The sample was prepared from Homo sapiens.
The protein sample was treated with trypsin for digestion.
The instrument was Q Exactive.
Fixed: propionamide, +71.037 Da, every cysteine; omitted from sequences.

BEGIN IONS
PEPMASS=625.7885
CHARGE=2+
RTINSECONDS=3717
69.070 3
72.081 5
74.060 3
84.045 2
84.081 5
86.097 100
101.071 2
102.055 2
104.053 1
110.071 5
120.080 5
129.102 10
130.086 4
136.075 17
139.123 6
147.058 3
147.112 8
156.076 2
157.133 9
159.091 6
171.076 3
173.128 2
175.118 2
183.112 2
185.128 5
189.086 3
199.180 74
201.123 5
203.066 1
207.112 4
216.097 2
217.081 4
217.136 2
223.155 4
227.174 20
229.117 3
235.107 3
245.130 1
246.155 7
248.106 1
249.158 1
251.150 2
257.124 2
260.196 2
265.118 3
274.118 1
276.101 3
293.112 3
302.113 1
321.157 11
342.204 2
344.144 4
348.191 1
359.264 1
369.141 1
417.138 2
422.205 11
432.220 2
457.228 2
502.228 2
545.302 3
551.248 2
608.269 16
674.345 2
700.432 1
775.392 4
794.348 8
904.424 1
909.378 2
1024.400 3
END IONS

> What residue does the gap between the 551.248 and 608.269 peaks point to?
The residue matching the gap of 57.021 is glycine (G), residue mass 57.021.

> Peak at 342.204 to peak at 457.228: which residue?
The peaks are 115.024 apart, matching aspartate (D) with residue mass 115.027.

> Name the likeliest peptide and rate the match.
- ILDDWGETCK - 99%

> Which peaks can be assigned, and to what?
74.06 is immonium T, 84.05 is immonium E-H2O, 84.08 is immonium K-NH3, 86.10 is immonium L/I, 102.06 is immonium E, 129.10 is y1-H2O, 130.09 is y1-NH3, 147.11 is y1, 159.09 is immonium W, 199.18 is a2, 201.12 is LD-CO internal, 227.17 is b2, 229.12 is LD internal, 248.11 is TC-CO internal, 274.12 is DW-CO internal, 276.10 is TC internal, 302.11 is DW internal, 321.16 is y2, 342.20 is b3, 344.14 is LDD internal, 417.14 is DDW internal, 422.21 is y3, 457.23 is b4, 551.25 is y4, 608.27 is y5, 794.35 is y6, 909.38 is y7, 1024.40 is y8
Probably co-isolated: ALYETELADAR (2+, m/z 626.31): 175.12 is y1, 185.13 is b2, 246.16 is y2, 348.19 is b3, 432.22 is y4, 545.30 is y5, 674.35 is y6, 775.39 is y7